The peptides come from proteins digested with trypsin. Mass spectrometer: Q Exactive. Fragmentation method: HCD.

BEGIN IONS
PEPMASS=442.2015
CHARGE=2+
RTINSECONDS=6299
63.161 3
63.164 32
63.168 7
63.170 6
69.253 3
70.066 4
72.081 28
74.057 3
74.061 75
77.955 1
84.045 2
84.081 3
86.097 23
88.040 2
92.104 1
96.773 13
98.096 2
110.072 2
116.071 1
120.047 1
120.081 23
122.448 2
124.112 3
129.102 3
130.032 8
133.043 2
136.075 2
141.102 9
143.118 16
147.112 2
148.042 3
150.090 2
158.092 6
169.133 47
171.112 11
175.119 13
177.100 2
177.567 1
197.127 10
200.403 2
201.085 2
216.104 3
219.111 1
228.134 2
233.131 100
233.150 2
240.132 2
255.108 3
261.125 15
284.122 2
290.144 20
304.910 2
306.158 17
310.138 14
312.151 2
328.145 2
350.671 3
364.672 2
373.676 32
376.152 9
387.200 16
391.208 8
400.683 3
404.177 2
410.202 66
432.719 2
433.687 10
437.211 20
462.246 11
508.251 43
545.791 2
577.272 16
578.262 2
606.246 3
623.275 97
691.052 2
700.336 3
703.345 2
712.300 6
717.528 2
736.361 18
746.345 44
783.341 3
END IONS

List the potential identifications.
1. M[+15.9949]LDAFS[+27.9949]R (0.90)

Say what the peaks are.
* 86.097 = immonium L/I
* 88.040 = immonium D
* 120.047 = a1
* 120.081 = immonium F
* 158.092 = y1-NH3
* 175.119 = y1
* 197.127 = b2-CH4SO
* 219.111 = internal AF
* 233.131 = a2
* 261.125 = b2
* 290.144 = y2
* 312.151 = b3-CH4SO
* 376.152 = b3
* 410.202 = precursor-CH4SO^2
* 433.687 = precursor-NH3^2
* 437.211 = y3
* 508.251 = y4
* 606.246 = y5-NH3
* 623.275 = y5
* 736.361 = y6

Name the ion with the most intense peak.
m/z 233.131: a2, the first 2 residues (ML), charge 1+, minus CO.

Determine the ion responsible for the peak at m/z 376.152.
m/z 376.152 is b3: the first 3 residues (MLD), charge 1+.

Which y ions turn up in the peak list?
y1, y2, y3, y4, y5 and y6.